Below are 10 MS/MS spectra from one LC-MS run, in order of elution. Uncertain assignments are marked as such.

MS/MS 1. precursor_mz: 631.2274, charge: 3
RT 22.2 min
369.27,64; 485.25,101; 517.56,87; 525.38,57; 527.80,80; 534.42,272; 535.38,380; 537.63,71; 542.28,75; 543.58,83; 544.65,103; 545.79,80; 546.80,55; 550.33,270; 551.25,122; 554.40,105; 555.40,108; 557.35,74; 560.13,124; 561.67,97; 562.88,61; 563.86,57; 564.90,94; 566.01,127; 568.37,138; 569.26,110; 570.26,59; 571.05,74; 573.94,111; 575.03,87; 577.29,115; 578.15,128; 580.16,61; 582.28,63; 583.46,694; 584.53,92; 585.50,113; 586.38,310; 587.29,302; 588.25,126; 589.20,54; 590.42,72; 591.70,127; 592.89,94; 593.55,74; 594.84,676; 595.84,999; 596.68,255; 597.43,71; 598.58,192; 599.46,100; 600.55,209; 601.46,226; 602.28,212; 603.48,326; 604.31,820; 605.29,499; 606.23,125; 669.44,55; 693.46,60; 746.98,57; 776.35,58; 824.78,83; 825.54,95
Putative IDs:
- RENPPVEDS[Phospho]S[Phospho]DEDDK 90%
Modified residues: phosphorylation on S9 and phosphorylation on S10
Stretches of unproven order: R1-N3, P4-V6, D8-K15
Annotated peaks:
535.38,y_8++
746.98,y_12++
693.46,b_6
577.29,b_5-NH3
598.58,p-H3PO4+++

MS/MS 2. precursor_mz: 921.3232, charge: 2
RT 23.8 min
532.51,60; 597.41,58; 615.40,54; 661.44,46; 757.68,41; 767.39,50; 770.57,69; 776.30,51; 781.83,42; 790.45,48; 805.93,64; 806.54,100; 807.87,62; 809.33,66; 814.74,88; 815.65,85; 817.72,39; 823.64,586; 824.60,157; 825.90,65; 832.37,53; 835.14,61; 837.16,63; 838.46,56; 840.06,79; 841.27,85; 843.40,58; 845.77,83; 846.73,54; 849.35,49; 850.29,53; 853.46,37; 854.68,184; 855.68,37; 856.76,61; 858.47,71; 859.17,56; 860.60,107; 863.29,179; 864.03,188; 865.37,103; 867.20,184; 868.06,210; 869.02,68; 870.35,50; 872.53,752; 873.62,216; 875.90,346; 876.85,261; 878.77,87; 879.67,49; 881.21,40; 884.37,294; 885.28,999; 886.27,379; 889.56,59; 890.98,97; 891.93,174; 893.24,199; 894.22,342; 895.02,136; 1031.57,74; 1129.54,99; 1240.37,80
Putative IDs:
- NS[Phospho]STDQGS[Phospho]DEEGSLQK 35%
- NSS[Phospho]TDQGS[Phospho]DEEGSLQK 30%
- NSST[Phospho]DQGS[Phospho]DEEGSLQK 10%
Annotated peaks, assuming the first:
661.44,y_6
790.45,y_7
1129.54,y_10
1031.57,y_10-H3PO4
615.40,b_6-H3PO4
872.53,p-H3PO4++

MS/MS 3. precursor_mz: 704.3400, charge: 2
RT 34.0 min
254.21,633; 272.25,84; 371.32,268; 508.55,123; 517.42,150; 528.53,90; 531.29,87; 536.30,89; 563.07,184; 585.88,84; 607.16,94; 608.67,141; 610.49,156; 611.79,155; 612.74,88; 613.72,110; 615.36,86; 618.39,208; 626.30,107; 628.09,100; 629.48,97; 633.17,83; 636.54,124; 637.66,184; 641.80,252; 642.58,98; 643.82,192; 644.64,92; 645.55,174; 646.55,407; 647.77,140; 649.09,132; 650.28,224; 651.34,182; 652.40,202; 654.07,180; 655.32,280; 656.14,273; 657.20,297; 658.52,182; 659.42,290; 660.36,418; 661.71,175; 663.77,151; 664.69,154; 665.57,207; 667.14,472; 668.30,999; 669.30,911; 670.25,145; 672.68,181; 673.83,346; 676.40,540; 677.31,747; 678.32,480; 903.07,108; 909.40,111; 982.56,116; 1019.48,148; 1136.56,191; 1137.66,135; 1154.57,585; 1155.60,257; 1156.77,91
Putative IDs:
- RPGPGTLY[Phospho]DVPR 45%
- RPGPGT[Phospho]LYDVPR 45%
Annotated peaks, assuming the first:
272.25,y_2
371.32,y_3
1154.57,y_10
626.30,y_11++
254.21,b_2
1136.56,b_10
1019.48,b_9-H2O
1137.66,b_10 isotope
1155.60,y_10 isotope

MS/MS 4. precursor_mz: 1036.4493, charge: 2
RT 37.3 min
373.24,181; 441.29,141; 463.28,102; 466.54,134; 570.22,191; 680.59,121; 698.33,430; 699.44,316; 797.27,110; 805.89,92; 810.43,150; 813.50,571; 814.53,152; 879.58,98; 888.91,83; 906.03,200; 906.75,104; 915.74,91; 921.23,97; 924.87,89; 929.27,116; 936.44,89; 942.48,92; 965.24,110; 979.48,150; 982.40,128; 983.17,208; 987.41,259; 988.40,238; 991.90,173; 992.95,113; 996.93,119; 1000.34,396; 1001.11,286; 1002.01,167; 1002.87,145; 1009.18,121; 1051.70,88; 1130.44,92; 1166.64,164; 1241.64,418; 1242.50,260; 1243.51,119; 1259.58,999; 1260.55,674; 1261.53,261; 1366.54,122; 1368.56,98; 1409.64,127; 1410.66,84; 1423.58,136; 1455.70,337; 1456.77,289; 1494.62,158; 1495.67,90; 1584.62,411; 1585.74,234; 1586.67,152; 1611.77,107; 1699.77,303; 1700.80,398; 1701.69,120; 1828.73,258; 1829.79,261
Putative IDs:
- SLYVAEY[Phospho]HSEPVEDEKP 98%
Modified residues: phosphorylation on Y7
Stretches of unproven order: S1-L2, Y3-V4, A5-E6, H8-S9, P11-V12, K16-P17
Annotated peaks:
373.24,y_3
813.50,y_7
942.48,y_8
1166.64,y_10
1409.64,y_11
936.44,y_15++
463.28,b_4
1130.44,b_9
1259.58,b_10
1455.70,b_12
1584.62,b_13
1699.77,b_14
1828.73,b_15
814.53,y_7 isotope
1260.55,b_10 isotope
1410.66,y_11 isotope
1456.77,b_12 isotope
1585.74,b_13 isotope
1700.80,b_14 isotope
1829.79,b_15 isotope

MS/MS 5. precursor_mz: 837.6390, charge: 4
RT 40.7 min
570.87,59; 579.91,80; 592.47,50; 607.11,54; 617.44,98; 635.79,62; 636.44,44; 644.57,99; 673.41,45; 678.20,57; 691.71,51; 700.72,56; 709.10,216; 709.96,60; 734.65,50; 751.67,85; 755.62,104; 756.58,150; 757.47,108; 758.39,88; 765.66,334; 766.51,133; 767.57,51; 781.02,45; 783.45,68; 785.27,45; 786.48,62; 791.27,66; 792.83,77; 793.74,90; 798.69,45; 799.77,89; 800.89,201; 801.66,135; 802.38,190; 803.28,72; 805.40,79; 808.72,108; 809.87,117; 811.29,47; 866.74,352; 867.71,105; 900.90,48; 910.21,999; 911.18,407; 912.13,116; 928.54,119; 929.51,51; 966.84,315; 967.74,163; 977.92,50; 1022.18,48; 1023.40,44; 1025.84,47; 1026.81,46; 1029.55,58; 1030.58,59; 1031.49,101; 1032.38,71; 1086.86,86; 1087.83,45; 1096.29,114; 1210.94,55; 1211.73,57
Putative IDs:
- SREEDPTLTEEEISAM[Oxidation]Y[Phospho]SSVNKPGQLVNK 95%
Modified residues: oxidation on M16 and phosphorylation on Y17
Stretches of unproven order: S1-D5, P6-L8, A15-K22, P23-K29
Annotated peaks:
755.62,y_7
866.74,y_15++
910.21,y_16++
966.84,y_17++
617.44,b_5
928.54,b_8
1029.55,b_9
579.91,b_10++
644.57,b_11++
709.10,b_12++
765.66,b_13++
1086.86,y_19-H2O++
929.51,b_8 isotope

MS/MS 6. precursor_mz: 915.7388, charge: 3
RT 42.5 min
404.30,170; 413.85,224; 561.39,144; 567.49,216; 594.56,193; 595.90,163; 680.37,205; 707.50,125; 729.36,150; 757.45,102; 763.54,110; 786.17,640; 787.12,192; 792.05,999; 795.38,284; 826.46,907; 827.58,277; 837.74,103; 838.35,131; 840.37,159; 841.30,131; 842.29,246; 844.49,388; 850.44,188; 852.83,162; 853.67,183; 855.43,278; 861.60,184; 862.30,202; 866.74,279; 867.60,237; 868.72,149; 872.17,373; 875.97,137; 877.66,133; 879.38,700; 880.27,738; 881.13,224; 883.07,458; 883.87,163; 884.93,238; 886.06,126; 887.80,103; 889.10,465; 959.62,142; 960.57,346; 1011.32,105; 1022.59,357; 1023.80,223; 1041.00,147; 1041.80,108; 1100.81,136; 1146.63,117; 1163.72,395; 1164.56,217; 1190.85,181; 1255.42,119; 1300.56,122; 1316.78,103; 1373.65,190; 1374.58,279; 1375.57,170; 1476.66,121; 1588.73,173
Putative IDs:
- T[Phospho]PTPSTPGDTQPNT[Phospho]PAPVPPAEDGIK 30%
- TPT[Phospho]PSTPGDTQPNT[Phospho]PAPVPPAEDGIK 25%
- TPTPST[Phospho]PGDTQPNT[Phospho]PAPVPPAEDGIK 20%
- TPTPS[Phospho]TPGDTQPNT[Phospho]PAPVPPAEDGIK 10%
Annotated peaks, assuming the first:
561.39,y_5
729.36,y_7
826.46,y_8
413.85,y_8++
1022.59,y_10
1190.85,y_12
595.90,y_12++
792.05,y_15++
1041.00,y_20++
1163.72,b_11
1374.58,b_13
960.57,b_18++
862.30,b_16++ or b_17-H3PO4++
883.07,p-H3PO4+++
827.58,y_8 isotope
1164.56,b_11 isotope
1375.57,b_13 isotope

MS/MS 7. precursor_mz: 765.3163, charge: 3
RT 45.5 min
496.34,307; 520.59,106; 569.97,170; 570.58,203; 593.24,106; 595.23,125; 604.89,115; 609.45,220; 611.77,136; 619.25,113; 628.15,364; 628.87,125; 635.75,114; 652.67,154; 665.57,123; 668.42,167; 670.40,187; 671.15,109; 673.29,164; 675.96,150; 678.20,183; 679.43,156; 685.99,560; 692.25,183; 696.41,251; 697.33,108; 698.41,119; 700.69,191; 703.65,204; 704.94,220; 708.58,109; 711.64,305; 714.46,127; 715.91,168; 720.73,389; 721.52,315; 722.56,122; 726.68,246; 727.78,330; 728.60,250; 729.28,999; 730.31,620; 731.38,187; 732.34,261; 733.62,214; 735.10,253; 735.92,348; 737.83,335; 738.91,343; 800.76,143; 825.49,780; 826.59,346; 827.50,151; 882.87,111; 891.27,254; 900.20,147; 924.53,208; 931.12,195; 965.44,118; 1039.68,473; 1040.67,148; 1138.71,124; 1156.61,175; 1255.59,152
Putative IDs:
- GQES[Phospho]SSDQEQVDVESIDFSK 30%
- GQESS[Phospho]SDQEQVDVESIDFSK 30%
- GQESSS[Phospho]DQEQVDVESIDFSK 25%
Annotated peaks, assuming the first:
496.34,y_4
609.45,y_5
696.41,y_6
825.49,y_7
924.53,y_8
1039.68,y_9
1138.71,y_10
698.41,y_12++
1255.59,b_11
628.15,b_11++
685.99,b_12++
900.20,b_16++
673.29,b_7-H3PO4
569.97,y_10++ or b_10-H2O++
697.33,y_6 isotope
826.59,y_7 isotope
1040.67,y_9 isotope

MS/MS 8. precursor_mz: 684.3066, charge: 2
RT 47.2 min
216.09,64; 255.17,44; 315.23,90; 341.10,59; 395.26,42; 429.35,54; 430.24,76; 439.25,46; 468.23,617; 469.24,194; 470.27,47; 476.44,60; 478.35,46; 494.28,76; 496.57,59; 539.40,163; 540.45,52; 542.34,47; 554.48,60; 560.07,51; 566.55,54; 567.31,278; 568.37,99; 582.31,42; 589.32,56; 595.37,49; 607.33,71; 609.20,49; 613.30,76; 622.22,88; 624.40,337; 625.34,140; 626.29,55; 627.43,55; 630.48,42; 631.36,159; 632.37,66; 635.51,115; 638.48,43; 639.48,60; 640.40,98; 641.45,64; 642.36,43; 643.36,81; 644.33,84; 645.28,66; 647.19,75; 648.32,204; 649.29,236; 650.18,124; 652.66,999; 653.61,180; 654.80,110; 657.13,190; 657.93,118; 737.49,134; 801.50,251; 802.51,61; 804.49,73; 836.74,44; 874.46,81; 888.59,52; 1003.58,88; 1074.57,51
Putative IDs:
- [Gln->pyro-Glu]-QLY[Phospho]VLGHEAM[Oxidation]K 98%
Modified residues: cyclisation to pyroglutamate on the N-terminus, phosphorylation on Y3 and oxidation on M10
Stretches of unproven order: Q1-Y3, L5-G6, M10-K11
Annotated peaks:
494.28,y_4
631.36,y_5
801.50,y_7
468.23,b_3
567.31,b_4
737.49,b_6
874.46,b_7
1003.58,b_8
1074.57,b_9
613.30,y_5-H2O
469.24,b_3 isotope
568.37,b_4 isotope
632.37,y_5 isotope
802.51,y_7 isotope

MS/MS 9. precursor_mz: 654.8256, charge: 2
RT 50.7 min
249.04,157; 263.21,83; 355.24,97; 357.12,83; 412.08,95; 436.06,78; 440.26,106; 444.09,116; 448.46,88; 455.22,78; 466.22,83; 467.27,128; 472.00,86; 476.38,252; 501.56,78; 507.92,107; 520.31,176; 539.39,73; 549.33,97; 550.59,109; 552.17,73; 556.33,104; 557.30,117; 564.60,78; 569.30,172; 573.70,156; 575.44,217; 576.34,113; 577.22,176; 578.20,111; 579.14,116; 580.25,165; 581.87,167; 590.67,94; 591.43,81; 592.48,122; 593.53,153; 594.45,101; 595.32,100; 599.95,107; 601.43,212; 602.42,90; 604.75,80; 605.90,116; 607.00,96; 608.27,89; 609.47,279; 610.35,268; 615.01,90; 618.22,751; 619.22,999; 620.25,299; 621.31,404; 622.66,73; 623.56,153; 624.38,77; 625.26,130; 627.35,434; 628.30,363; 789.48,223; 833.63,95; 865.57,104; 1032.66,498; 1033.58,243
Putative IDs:
- YLY[Phospho]TLVITDK 98%
Modified residues: phosphorylation on Y3
Stretches of unproven order: Y1-L2, I7-K10
Annotated peaks:
476.38,y_4
575.44,y_5
789.48,y_7
1032.66,y_8
520.31,b_3
621.31,b_4
564.60,y_9-H2O++
1033.58,y_8 isotope

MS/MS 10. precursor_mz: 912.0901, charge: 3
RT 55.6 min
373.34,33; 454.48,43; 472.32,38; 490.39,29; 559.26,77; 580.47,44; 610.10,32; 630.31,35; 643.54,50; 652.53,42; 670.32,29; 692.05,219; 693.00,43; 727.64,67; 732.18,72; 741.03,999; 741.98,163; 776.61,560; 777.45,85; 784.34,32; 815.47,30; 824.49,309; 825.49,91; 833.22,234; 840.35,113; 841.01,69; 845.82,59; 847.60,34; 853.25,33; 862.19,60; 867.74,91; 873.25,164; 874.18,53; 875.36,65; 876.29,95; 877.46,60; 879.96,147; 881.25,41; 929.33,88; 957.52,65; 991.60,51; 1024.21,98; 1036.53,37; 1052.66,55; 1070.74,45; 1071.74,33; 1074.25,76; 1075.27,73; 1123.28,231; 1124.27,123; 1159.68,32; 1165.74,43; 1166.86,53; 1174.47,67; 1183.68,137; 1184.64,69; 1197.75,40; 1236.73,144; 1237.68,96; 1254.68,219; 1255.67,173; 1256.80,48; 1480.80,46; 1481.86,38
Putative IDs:
- ADTTTPTPTAILAPGS[Phospho]PAS[Phospho]PPGSLEPK 98%
Modified residues: phosphorylation on S16 and phosphorylation on S19
Stretches of unproven order: A1-T5, P6-T7, P8-A10, P14-S16, P17-A18, G22-L24, E25-K27
Annotated peaks:
373.34,y_3
630.31,y_6
824.49,y_8
991.60,y_9
1159.68,y_11
580.47,y_11++
1480.80,y_14
741.03,y_14++
776.61,y_15++
833.22,y_16++
1024.21,y_20++
1123.28,y_22++
490.39,b_5
957.52,b_10
1070.74,b_11
1183.68,b_12
1254.68,b_13
643.54,y_13-H3PO4++
840.35,y_17-H3PO4++
876.29,y_18-H3PO4++
1074.25,y_22-H3PO4++
472.32,b_5-H2O
670.32,b_7-H2O
1165.74,b_12-H2O
1236.73,b_13-H2O
692.05,y_14-H3PO4++ or y_13++
825.49,y_8 isotope
1071.74,b_11 isotope
1184.64,b_12 isotope
1237.68,b_13-H2O isotope
1255.67,b_13 isotope
1481.86,y_14 isotope

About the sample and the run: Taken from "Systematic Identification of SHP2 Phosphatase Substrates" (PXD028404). The sample material stems from Homo sapiens. EGF-stimulated HEK293 cells; tryptic digestion; phosphopeptides enriched by PolyMAC after immunoprecipitation, or by PT66 pY antibody plus PolyMAC for global analysis; LC-MS/MS on LTQ Orbitrap Velos; Proteome Discoverer 2.2. Conditions of this sample: strain: HEK293 SHP2 knockout; material: cells; genotype: SHP2 C459S/D425A substrate-trapping mutant; treatment: EGF; extract: global, PT66 phosphotyrosine antibody and PolyMAC enrichment. Digestion of the proteins employed trypsin. The fragmentation method was CID, and the measurements were made on LTQ Orbitrap Velos. Fragments were measured at unit resolution, so match them within 0.5 m/z.